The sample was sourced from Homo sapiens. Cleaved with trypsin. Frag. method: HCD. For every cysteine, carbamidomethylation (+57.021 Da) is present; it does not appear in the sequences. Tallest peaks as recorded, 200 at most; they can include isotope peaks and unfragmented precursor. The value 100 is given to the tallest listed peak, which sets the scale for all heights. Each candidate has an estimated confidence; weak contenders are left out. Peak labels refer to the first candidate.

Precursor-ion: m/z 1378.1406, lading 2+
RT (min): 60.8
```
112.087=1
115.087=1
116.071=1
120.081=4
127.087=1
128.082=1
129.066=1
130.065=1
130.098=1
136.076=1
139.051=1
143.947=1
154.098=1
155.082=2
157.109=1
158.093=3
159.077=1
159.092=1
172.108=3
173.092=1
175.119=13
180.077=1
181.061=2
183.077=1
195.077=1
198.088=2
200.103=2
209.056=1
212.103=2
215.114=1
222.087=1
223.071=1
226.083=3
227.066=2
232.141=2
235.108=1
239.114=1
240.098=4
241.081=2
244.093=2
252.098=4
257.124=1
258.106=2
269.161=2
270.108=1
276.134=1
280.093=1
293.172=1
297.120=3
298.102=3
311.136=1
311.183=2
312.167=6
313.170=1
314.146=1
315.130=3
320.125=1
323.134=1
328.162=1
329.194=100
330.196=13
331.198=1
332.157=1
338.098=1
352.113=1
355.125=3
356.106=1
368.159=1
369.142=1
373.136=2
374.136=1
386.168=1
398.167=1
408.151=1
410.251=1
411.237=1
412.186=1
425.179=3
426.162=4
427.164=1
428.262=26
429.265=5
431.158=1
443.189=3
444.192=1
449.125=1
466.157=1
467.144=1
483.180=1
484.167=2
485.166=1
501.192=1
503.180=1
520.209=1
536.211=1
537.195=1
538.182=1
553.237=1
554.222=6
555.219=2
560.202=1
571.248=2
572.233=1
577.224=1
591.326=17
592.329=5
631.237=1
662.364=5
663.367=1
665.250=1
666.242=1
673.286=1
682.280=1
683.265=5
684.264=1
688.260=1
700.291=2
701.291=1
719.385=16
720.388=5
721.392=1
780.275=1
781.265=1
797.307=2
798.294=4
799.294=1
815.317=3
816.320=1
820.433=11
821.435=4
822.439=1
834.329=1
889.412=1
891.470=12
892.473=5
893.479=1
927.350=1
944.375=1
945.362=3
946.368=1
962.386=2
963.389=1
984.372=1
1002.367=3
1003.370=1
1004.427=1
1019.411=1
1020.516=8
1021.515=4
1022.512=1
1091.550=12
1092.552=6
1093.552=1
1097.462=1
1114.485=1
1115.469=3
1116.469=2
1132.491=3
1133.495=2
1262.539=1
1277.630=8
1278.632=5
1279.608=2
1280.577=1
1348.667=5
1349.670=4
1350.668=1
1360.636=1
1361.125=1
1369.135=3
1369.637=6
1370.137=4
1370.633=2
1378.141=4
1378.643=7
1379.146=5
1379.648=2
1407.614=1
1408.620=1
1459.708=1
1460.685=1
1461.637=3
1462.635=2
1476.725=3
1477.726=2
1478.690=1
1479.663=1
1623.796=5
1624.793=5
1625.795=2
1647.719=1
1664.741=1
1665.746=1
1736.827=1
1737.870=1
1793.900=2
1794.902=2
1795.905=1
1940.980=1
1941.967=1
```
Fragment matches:
| m/z | ion |
|---|---|
| 175.12 | y1+ |
| 232.14 | y2+ |
| 329.19 | y3+ |
| 428.26 | y4+ |
| 591.33 | y5+ |
| 662.36 | y6+ |
| 719.39 | y7+ |
| 820.43 | y8+ |
| 891.47 | y9+ |
| 1020.52 | y10+ |
| 1091.55 | y11+ |
| 1277.63 | y12+ |
| 1348.67 | y13+ |
| 1476.73 | y14+ |
| 1623.80 | y15+ |
| 1793.90 | y17+ |
| 1940.98 | y18+ |
| 244.09 | b2+ |
| 315.13 | b3+ |
| 443.19 | b4+ |
| 571.25 | b5+ |
| 700.29 | b6+ |
| 815.32 | b7+ |
| 962.39 | b8+ |
| 1019.41 | b9+ |
| 1132.49 | b10+ |
| 1407.61 | b12+ |
| 1664.74 | b14+ |
| 157.11 | y1-H2O+ |
| 158.09 | y1-NH3+ |
| 215.11 | y2-NH3+ |
| 311.18 | y3-H2O+ |
| 312.17 | y3-NH3+ |
| 410.25 | y4-H2O+ |
| 411.24 | y4-NH3+ |
| 1459.71 | y14-NH3+ |
| 226.08 | b2-H2O+ |
| 227.07 | b2-NH3+ |
| 297.12 | b3-H2O+ |
| 298.10 | b3-NH3+ |
| 425.18 | b4-H2O+ |
| 426.16 | b4-NH3+ |
| 553.24 | b5-H2O+ |
| 554.22 | b5-NH3+ |
| 682.28 | b6-H2O+ |
| 683.27 | b6-NH3+ |
| 797.31 | b7-H2O+ |
| 798.29 | b7-NH3+ |
| 944.38 | b8-H2O+ |
| 945.36 | b8-NH3+ |
| 1114.49 | b10-H2O+ |
| 1115.47 | b10-NH3+ |
| 1262.54 | b11-NH3+ |
| 1461.64 | b13-NH3+ |
| 1647.72 | b14-NH3+ |
| 1369.14 | p-H2O++ |
| 1369.64 | p-NH3++ |
| 1378.14 | p++ |
| 127.09 | internal-PG-CO |
| 129.07 | internal-GA |
| 155.08 | internal-PG |
| 159.08 | internal-TG |
| 172.11 | internal-AQ-CO |
| 173.09 | internal-AT |
| 200.10 | internal-AQ |
| 235.11 | internal-AY |
| 257.12 | internal-QQ |
| 276.13 | internal-FQ |
| 320.13 | internal-DFG |
| 328.16 | internal-AQQ |
| 355.13 | internal-QED-H2O |
| 368.16 | internal-QQE-H2O |
| 373.14 | internal-QED |
| 386.17 | internal-QQE |
| 501.19 | internal-QQED |
| 112.09 | Imm-R-NH3 |
| 120.08 | Imm-F |
| 136.08 | Imm-Y |
| 159.09 | Imm-W |
| 313.17 | y3-NH3+ iso1 |
| 330.20 | y3+ iso1 |
| 331.20 | y3+ iso2 |
| 374.14 | internal-QED iso1 |
| 427.16 | b4-NH3+ iso1 |
| 429.27 | y4+ iso1 |
| 444.19 | b4+ iso1 |
| 592.33 | y5+ iso1 |
| 663.37 | y6+ iso1 |
| 684.26 | b6-NH3+ iso1 |
| 701.29 | b6+ iso1 |
| 720.39 | y7+ iso1 |
| 721.39 | y7+ iso2 |
| 799.29 | b7-NH3+ iso1 |
| 816.32 | b7+ iso1 |
| 821.44 | y8+ iso1 |
| 822.44 | y8+ iso2 |
| 892.47 | y9+ iso1 |
| 893.48 | y9+ iso2 |
| 946.37 | b8-NH3+ iso1 |
| 963.39 | b8+ iso1 |
| 1021.52 | y10+ iso1 |
| 1022.51 | y10+ iso2 |
| 1092.55 | y11+ iso1 |
| 1093.55 | y11+ iso2 |
| 1116.47 | b10-NH3+ iso1 |
| 1133.50 | b10+ iso1 |
| 1278.63 | y12+ iso1 |
| 1349.67 | y13+ iso1 |
| 1350.67 | y13+ iso2 |
| 1370.14 | p-NH3++ iso1 |
| 1370.63 | p-NH3++ iso2 |
| 1378.64 | p++ iso1 |
| 1379.15 | p++ iso2 |
| 1379.65 | p++ iso3 |
| 1408.62 | b12+ iso1 |
| 1462.64 | b13-NH3+ iso1 |
| 1477.73 | y14+ iso1 |
| 1624.79 | y15+ iso1 |
| 1625.80 | y15+ iso2 |
| 1665.75 | b14+ iso1 |
| 1794.90 | y17+ iso1 |
| 1795.91 | y17+ iso2 |
| 1941.97 | y18+ iso1 |
Possible identities: {"QDAQQEDFGIFQAWAEATGAYVPGR": "99%"}
Calculated monoisotopic mass: 2754.2674 Da | Backbone bonds with an ion: 23 of 24 | From protein: Interferon regulatory factor 3 (IRF3, Q14653) | Location: 44-68